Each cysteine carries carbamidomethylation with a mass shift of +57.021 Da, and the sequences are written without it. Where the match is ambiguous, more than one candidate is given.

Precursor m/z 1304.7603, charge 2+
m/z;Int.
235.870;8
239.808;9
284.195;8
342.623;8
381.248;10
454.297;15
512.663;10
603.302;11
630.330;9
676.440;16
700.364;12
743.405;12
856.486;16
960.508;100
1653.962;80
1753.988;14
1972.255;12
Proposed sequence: LLGVLAM[+15.9949]AAVPLGLITVPFIENVNK
How sure: low, 60%
Also possible: other (low, 40%)
Annotation:
284.195: b3
381.248: int. AVPL
603.302: y5
700.364: int. PFIENV
856.486: b9
960.508: y8
1653.962: y15

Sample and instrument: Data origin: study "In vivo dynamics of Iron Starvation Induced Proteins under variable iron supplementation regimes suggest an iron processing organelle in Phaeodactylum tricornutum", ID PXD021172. The sample was prepared from Phaeodactylum tricornutum. Recorded for this sample: material: cells. Digested with trypsin. Recorded on Q Exactive Plus.